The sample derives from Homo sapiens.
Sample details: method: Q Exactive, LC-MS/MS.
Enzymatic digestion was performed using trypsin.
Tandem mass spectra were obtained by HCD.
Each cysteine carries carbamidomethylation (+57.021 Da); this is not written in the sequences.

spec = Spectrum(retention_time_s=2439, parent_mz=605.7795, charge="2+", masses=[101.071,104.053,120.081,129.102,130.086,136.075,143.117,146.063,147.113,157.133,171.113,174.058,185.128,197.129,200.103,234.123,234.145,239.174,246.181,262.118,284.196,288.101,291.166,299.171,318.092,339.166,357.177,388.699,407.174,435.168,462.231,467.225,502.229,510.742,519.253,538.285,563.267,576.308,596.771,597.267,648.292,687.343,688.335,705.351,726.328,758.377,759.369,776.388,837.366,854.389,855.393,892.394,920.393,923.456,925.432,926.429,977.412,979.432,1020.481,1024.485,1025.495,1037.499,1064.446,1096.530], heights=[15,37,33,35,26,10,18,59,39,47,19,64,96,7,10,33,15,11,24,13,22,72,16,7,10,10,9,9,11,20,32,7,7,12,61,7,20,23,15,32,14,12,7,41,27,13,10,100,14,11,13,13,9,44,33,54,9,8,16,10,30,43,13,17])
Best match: [Acetyl]-MNFAEREGSK
Assignment confidence: confident, 99%
Modified residues: acetylation on the N-terminus | Monoisotopic mass: 1209.5448 Da | Precursor error: -0.3 ppm | Share of listed intensity explained: 62% | Backbone bonds with an ion: 8 of 9 | Protein's organism: Homo sapiens | Stretches of unproven order: R6-E7
Interpreted peaks: imm(M) = 104.053, imm(F) = 120.081, y1-H2O = 129.102, y1-NH3 = 130.086, a1 = 146.063, y1 = 147.113, b1 = 174.058, internal NF-CO = 234.123, y2 = 234.145, internal NF = 262.118, b2 = 288.101, y3 = 291.166, y7²⁺ = 388.699, a3 = 407.174, b3 = 435.168, y8²⁺ = 462.231, y9-NH3²⁺ = 510.742, y9²⁺ = 519.253, y5 = 576.308, prec-H2O²⁺ = 596.771, prec-NH3²⁺ = 597.267, y6-H2O = 687.343, y6 = 705.351, y7-H2O = 758.377, y7-NH3 = 759.369, y7 = 776.388, a7 = 892.394, b7 = 920.393, y8 = 923.456, b8 = 977.412, y9-NH3 = 1020.481, y9 = 1037.499, b9 = 1064.446